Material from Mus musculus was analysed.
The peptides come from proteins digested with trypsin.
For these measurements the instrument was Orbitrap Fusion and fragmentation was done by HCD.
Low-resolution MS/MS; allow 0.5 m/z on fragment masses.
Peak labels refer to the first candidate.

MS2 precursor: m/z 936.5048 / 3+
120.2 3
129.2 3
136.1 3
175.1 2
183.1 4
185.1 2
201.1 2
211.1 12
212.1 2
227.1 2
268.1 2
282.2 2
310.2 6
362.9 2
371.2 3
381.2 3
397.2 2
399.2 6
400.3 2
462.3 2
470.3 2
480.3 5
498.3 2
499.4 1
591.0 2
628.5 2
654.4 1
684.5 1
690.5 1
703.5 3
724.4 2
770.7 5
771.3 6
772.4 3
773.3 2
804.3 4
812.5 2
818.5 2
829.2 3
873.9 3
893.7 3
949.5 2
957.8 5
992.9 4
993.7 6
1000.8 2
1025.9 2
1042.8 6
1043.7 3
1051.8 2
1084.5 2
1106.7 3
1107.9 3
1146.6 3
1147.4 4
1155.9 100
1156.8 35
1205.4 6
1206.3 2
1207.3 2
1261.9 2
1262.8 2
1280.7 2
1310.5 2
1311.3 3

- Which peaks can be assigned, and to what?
  m/z 703.5: y_5+
m/z 829.2: y_14++
m/z 893.7: y_15++ +E
m/z 957.8: y_16++ +Q
m/z 1042.8: y_18++ +VA
m/z 1155.9: y_20++ +PE
m/z 1310.5: y_23++ +PLV
m/z 399.2: b_4+
m/z 498.3: b_5+ +V
m/z 724.4: b_7+ +PE
m/z 268.1: b_3-H2O+
m/z 381.2: b_4-H2O+
m/z 480.3: b_5-H2O+
m/z 120.2: immonium F
m/z 499.4: b_5+ isotope

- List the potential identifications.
  1) STPLVPEVAQEIPLTLSVDDFRQPR 99%

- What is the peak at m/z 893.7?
  The ion y_15++ accounts for m/z 893.7: the last 15 residues (EIPLTLSVDDFRQPR), charge 2+.

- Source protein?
  Occludin (Ocln, Q61146), residues 342 to 366.

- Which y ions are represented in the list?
  y5, y14, y15, y16, y18, y20 and y23.